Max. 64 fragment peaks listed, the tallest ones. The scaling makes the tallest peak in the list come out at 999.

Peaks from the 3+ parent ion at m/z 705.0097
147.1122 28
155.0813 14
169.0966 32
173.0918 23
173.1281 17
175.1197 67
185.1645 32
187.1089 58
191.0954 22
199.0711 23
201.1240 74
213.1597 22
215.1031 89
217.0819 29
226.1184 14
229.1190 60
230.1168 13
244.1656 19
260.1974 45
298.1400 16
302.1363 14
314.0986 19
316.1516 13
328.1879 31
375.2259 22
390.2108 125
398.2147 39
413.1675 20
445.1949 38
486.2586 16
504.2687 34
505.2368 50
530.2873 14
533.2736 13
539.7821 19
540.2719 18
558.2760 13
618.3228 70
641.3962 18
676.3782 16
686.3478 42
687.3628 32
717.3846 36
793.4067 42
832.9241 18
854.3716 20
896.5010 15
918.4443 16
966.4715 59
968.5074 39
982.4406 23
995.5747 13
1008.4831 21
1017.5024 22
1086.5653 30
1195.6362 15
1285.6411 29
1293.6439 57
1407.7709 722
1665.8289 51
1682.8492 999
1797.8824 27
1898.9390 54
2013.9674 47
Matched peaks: y1 +R 175.1197; y4 +GTG 390.2108; y5 +D 505.2368; y6 +I 618.3228; y7 +V 717.3846; y13 1285.6411; y16^2 +GSR 793.4067; y17 +P 1682.8492; y18 +D 1797.8824; y19 +T 1898.9390; y20 +D 2013.9674; b2 +VD 215.1031; b3 +T 316.1516; y17-NH3 1665.8289; y17-H2O^2 832.9241; b3-H2O 298.1400; b4-H2O 413.1675; a2 187.1089; internal-PG 155.0813; internal-VI-CO 185.1645; internal-DT-H2O 199.0711; internal-EV-CO 201.1240; internal-VI 213.1597; internal-DT 217.0819; internal-EV 229.1190; internal-VID 328.1879; internal-PGSR 398.2147
Potential peptides:
1) VDTDPGSRPPSSAEVIDGTGR (high, 99%)
PTMs: none | Elemental formula: C86H141N27O35 | Precursor mass error: -0.5 ppm | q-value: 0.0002 | From protein: Imidazolonepropionase (SRIMR7_39145, A0ABY3ZDI3) | Observed mass: 2112.007 Da | Residues whose order the peaks leave open: G6-R8, P9-E14, G18-G20

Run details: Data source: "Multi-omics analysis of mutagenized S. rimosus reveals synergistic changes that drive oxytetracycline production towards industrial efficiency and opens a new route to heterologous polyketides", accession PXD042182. Taxonomy: Streptomyces rimosus subsp. rimosus. Recorded for this sample: material: cells. The digestion used trypsin. Spectra from Q Exactive HF. Note that fragments of known charge are reported as if singly charged.